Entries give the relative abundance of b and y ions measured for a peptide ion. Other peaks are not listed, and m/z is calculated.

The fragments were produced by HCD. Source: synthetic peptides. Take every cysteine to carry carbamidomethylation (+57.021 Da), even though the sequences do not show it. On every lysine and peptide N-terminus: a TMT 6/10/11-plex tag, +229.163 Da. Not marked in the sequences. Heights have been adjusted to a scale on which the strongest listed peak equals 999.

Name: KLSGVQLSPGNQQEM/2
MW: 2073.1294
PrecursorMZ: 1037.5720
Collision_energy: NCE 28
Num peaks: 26
150.058 50 y1
279.101 10 y2
407.159 50 y3
535.218 30 y4
587.428 160 b1
592.892 80 b7^2+
636.408 220 b8^2+
649.261 10 y5
700.512 70 b2
713.445 30 b10^2+
770.467 120 b11^2+
787.544 50 b3
803.335 999 y7
834.496 290 b12^2+
844.566 40 b4
890.367 250 y8
898.525 310 b13^2+
943.634 180 b5
1003.451 30 y9
1071.693 200 b6
1131.510 30 y10
1184.777 370 b7
1271.809 739 b8
1425.883 20 b10
1539.926 40 b11
1667.984 20 b12

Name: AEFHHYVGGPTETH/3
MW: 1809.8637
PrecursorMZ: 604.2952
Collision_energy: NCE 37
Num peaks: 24
156.077 959 y1
257.124 260 y2
301.207 50 b1
357.692 50 b4^2+
386.167 50 y3
426.222 649 b5^2+
430.250 260 b2
487.215 30 y4
507.753 250 b6^2+
557.288 100 b7^2+
577.318 430 b3
584.267 60 y5
585.798 60 b8^2+
614.309 150 b9^2+
641.289 50 y6
698.310 160 y7
713.359 70 b11^2+
714.377 999 b4
777.881 60 b12^2+
797.379 140 y8
851.436 90 b5
960.442 100 y9
1014.500 40 b6
1097.501 30 y10

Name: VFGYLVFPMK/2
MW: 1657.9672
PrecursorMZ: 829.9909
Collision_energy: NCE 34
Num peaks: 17
329.239 480 b1
376.276 310 y1
476.307 210 b2
507.316 30 y2
533.328 170 b3
604.369 999 y3
696.392 320 b4
751.437 609 y4
809.476 440 b5
850.506 250 y5
908.544 440 b6
963.590 130 y6
1055.613 270 b7
1126.653 40 y7
1183.675 80 y8
1283.706 30 b9
1330.743 110 y9

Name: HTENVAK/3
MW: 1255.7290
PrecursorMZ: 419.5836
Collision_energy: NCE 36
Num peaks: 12
184.118 130 b1^2+
234.642 70 b2^2+
299.163 200 b3^2+
356.185 350 b4^2+
367.229 440 b1
376.276 629 y1
447.313 999 y2
468.277 170 b2
546.381 70 y3
597.319 170 b3
660.424 120 y4
711.362 350 b4

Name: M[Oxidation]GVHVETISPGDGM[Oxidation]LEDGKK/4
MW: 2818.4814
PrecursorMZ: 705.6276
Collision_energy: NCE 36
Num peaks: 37
335.681 999 b4^2+
376.276 176 y1
377.206 12 b1
385.215 282 b5^2+
395.781 482 y3^2+
434.227 24 b2
449.736 811 b6^2+
453.295 118 y4^2+
500.260 623 b7^2+
517.816 118 y5^2+
533.295 294 b3
540.960 376 y11^3+
556.802 59 b8^2+
569.971 82 y12^3+
574.358 165 y6^2+
600.318 141 b9^2+
647.876 24 y7^2+
648.845 24 b10^2+
670.354 376 b4
676.386 329 y8^2+
733.534 24 y2
733.900 118 y9^2+
762.411 188 y10^2+
769.423 106 b5
790.555 259 y3
810.937 881 y11^2+
854.453 564 y12^2+
898.465 59 b6
905.582 59 y4
910.995 106 y13^2+
961.519 94 y14^2+
999.513 59 b7
1026.040 71 y15^2+
1034.625 59 y5
1112.597 35 b8
1147.709 47 y6
1199.629 71 b9

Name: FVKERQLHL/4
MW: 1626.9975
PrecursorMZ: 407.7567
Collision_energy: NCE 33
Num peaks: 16
132.102 280 y1
269.161 130 y2
333.706 10 y5^2+
373.574 330 b5^3+
377.239 150 b1
382.245 10 y3
416.261 789 b6^3+
417.286 170 b3^2+
453.955 719 b7^3+
476.307 40 b2
481.807 140 b4^2+
499.642 999 b8^3+
510.303 10 y4
559.858 110 b5^2+
623.887 70 b6^2+
680.429 170 b7^2+

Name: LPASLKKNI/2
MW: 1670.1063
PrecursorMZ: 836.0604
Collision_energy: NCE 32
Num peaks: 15
343.254 939 b1
440.307 40 b2
511.344 40 b3
534.863 20 b6^2+
580.892 30 y6^2+
598.376 40 b4
603.403 80 y3
664.937 999 y8^2+
713.492 110 b7^2+
770.513 160 b8^2+
960.661 70 y4
1068.718 30 b6
1073.745 40 y5
1231.814 20 y7
1328.867 769 y8

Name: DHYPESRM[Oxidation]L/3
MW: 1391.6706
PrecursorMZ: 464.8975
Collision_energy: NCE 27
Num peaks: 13
241.632 150 b2^2+
323.163 200 b3^2+
345.197 70 b1
371.690 10 b4^2+
374.687 649 y6^2+
436.211 30 b5^2+
456.218 100 y7^2+
482.256 999 b2
522.270 90 y4
645.319 260 b3
651.313 80 y5
748.366 410 y6
911.429 10 y7

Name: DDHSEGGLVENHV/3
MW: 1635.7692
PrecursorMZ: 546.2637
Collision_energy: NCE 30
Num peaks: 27
255.145 390 y2
299.145 999 b3^2+
342.661 879 b4^2+
345.197 150 b1
355.695 10 y6^2+
369.188 190 y3
407.182 619 b5^2+
435.693 340 b6^2+
460.224 330 b2
464.204 949 b7^2+
498.231 390 y4
520.746 639 b8^2+
570.280 230 b9^2+
589.283 20 y11^2+
597.283 380 b3
634.801 240 b10^2+
646.797 20 y12^2+
684.315 30 b4
691.823 210 b11^2+
710.383 40 y6
760.352 10 b12^2+
767.405 50 y7
813.358 20 b5
824.426 200 y8
927.401 30 b7
953.469 70 y9
1040.485 70 b8

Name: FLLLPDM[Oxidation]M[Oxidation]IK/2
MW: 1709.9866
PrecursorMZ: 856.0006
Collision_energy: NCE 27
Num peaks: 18
376.276 160 y1
377.239 170 b1
489.360 10 y2
490.323 260 b2
498.259 50 y6^2+
554.801 20 y7^2+
603.407 470 b3
636.395 20 y3
716.491 999 b4
783.431 140 y4
898.458 10 y5
928.570 180 b6
995.510 480 y6
1108.594 120 y7
1221.678 60 y8
1222.641 40 b8
1334.762 30 y9
1335.725 40 b9

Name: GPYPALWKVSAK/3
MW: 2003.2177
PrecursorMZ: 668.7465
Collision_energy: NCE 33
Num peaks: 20
287.192 410 b1
376.276 320 y1
447.313 150 y2
495.839 280 y5^2+
534.345 639 y3
547.308 320 b3
588.879 390 y6^2+
633.413 519 y4
645.421 220 y7^2+
686.413 999 b8^2+
715.398 170 b5
729.466 609 y9^2+
735.947 460 b9^2+
779.463 230 b10^2+
814.982 110 b11^2+
828.482 230 b6
859.524 440 y11^2+
990.671 90 y5
1014.561 60 b7
1176.750 60 y6

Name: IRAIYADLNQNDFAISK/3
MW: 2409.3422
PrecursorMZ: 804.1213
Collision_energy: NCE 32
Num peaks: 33
250.181 20 b2^2+
342.242 20 b4^2+
343.254 30 b1
376.276 330 y1
423.774 50 b5^2+
459.292 60 b6^2+
463.308 759 y2
499.355 40 b2
516.806 999 b7^2+
570.393 30 b3
573.348 110 b8^2+
576.392 440 y3
630.369 270 b9^2+
647.429 490 y4
683.477 50 b4
694.398 130 b10^2+
751.420 80 b11^2+
794.497 240 y5
808.933 380 b12^2+
846.540 50 b5
882.468 60 b13^2+
909.524 130 y6
917.577 50 b6
917.986 30 b14^2+
1023.567 110 y7
1032.604 509 b7
1145.688 90 b8
1151.626 20 y8
1259.731 170 b9
1265.669 20 y9
1378.753 30 y10
1387.790 30 b10
1616.859 30 b12

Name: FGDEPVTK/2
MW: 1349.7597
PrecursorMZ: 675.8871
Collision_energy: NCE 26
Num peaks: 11
376.276 120 y1
377.239 110 b1
434.260 50 b2
477.323 100 y2
549.287 999 b3
673.445 450 y4
678.330 390 b4
802.487 819 y5
874.451 70 b6
917.514 50 y6
974.536 180 y7